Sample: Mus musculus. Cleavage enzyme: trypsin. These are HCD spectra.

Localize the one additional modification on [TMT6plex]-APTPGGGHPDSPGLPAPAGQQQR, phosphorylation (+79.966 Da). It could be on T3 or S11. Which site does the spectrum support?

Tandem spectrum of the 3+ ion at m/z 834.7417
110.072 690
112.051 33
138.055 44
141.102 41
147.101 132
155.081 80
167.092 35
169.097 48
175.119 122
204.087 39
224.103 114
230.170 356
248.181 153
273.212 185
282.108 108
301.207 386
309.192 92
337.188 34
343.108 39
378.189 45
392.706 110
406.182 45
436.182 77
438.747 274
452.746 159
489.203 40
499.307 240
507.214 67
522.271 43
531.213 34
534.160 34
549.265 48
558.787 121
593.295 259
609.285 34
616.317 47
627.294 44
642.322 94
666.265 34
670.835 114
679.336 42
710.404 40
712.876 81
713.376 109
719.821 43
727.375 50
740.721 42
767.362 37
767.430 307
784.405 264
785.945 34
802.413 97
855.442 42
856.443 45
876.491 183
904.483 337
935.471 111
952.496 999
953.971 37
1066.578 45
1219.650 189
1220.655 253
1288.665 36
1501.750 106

Site assignment: S11 ([TMT6plex]-APTPGGGHPDS[Phospho]PGLPAPAGQQQR). A fit to b3+ at 499.307, b7+ at 767.430 and b8+ at 904.483 is obtained with S11 and not with T3.

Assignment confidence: 0.99
Ions assigned: 175.119 [y1+], 616.317 [y5+], 784.405 [y7+], 392.706 [y7++], 855.442 [y8+], 952.496 [y9+], 1219.650 [y12+], 301.207 [b1+], 499.307 [b3+], 710.404 [b6+], 767.430 [b7+], 904.483 [b8+], 452.746 [b8++], 558.787 [b10++], 935.471 [y9-NH3+], 1288.665 [y13-H3PO4+], 593.295 [b11-H3PO4++], 273.212 [a1+], 876.491 [a8+], 141.102 [int. PA-CO], 155.081 [int. PG], 169.097 [int. PA], 337.188 [int. PAPA], 406.182 [int. PGGGH], 534.160 [int. PDS[Phospho]PG], 110.072 [imm H], 230.170 [intact tag], 856.443 [y8+ 13C], 1220.655 [y12+ 13C]